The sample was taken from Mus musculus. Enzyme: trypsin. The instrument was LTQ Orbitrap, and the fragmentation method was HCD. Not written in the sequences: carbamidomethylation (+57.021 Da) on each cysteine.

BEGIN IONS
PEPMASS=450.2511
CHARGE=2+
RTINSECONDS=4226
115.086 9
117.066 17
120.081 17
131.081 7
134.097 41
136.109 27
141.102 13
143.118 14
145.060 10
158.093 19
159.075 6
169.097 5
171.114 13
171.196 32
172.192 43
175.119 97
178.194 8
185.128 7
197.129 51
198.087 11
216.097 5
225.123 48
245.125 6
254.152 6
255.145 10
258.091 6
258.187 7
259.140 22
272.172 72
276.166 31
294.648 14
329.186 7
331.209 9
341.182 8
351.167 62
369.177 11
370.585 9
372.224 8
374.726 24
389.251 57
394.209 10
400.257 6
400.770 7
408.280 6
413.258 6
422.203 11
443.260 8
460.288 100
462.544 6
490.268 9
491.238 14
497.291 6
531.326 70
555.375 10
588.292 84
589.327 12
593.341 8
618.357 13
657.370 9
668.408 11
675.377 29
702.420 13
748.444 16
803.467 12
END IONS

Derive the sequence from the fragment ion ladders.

The precursor ion at m/z 450.2511 carries charge 2+, so its neutral mass is 898.488 Da.

y series, C-terminal residue first, counted from water plus a proton (19.018):
y1 175.119: +156.101 = R
y2 276.166: +101.047 = T
y3 389.251: +113.085 = L/I
y4 460.288: +71.037 = A
y5 531.326: +71.038 = A
y6 618.357: +87.031 = S
y7 675.377: +57.020 = G
MH+ - last y ion: 224.12 = residues not identified by this step

b fragments, read from the N-terminus, starting with one proton (1.007):
b? 225.123: +224.116 = residues not identified by this step
b? 369.177: +144.054 = maybe G + S; order not shown

These steps get as far as <gap 224.116>GSAALTR, leaving the gaps open. Mass does not tell L from I, so L stands for either.

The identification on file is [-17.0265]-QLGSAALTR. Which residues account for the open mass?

Gap 224.116 -> [-17.0265]-QL (224.116)
Calculated mass 898.487 Da; observed 898.488 Da.

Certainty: high
Assigned peaks: {"117.066": "internal GS-CO", "131.081": "internal SA-CO", "143.118": "internal LG-CO", "145.060": "internal GS", "158.093": "y1-NH3", "159.075": "internal SA", "171.114": "internal LG", "175.119": "y1", "185.128": "internal AL", "197.129": "a2", "198.087": "internal GSA-H2O", "216.097": "internal GSA", "225.123": "b2", "254.152": "a3", "259.140": "y2-NH3", "276.166": "y2", "329.186": "y7-H2O++", "341.182": "a4", "351.167": "b4-H2O", "369.177": "b4", "372.224": "y3-NH3", "389.251": "y3", "422.203": "b5-H2O", "443.260": "y4-NH3", "460.288": "y4", "531.326": "y5", "618.357": "y6", "657.370": "y7-H2O", "675.377": "y7"}